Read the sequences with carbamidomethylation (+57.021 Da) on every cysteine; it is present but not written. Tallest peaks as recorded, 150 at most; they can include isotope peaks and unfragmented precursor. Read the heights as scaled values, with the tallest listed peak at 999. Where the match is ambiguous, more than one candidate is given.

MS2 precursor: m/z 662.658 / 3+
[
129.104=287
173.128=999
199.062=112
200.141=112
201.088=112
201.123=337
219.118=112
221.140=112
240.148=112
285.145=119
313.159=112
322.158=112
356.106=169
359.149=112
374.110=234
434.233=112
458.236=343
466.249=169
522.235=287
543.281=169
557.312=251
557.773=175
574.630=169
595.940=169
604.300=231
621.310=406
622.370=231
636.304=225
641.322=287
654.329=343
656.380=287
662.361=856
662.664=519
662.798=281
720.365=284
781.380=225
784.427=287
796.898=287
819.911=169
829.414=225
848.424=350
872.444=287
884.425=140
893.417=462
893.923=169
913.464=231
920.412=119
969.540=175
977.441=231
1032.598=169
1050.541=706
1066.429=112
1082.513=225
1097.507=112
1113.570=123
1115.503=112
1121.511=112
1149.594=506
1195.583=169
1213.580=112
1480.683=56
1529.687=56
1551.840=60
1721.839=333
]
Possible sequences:
1. SLEDEAKVHEQVVAEM[Oxidation]R [99%]
Modified residues: oxidation on M16; Monoisotopic mass: 1984.9524 Da; Explained intensity: 42%; Observed mass: 1984.952 Da; Order not shown by the fragments: S1-L2, E3-K7, H9-E10, A14-E15, M16-R17
Fragment annotation:
322.158,y_2
522.235,y_4
621.310,y_5
720.365,y_6
848.424,y_7
557.773,y_9++
1213.580,y_10
893.417,y_15++
201.123,b_2
872.444,b_8
458.236,y_4-CH4SO
784.427,y_7-CH4SO
1097.507,y_9-NH3
1149.594,y_10-CH4SO
1195.583,y_10-H2O
819.911,y_14-H2O++
1721.839,y_15-CH4SO
884.425,y_15-H2O++
1121.511,b_10-NH3
173.128,a_2
641.322,parent-CH4SO+++
893.923,y_15++ iso1

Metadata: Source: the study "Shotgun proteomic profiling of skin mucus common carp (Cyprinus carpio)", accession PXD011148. Species: Cyprinus carpio. Conditions of this sample: material: skin mucus; treatment: Ichthyophthirius multifiliis exposure by cohabitation; time: 1 day post-exposure; group: exposed 1 day. Digestion of the proteins employed trypsin. The experiment used TripleTOF 5600 as its mass spectrometer.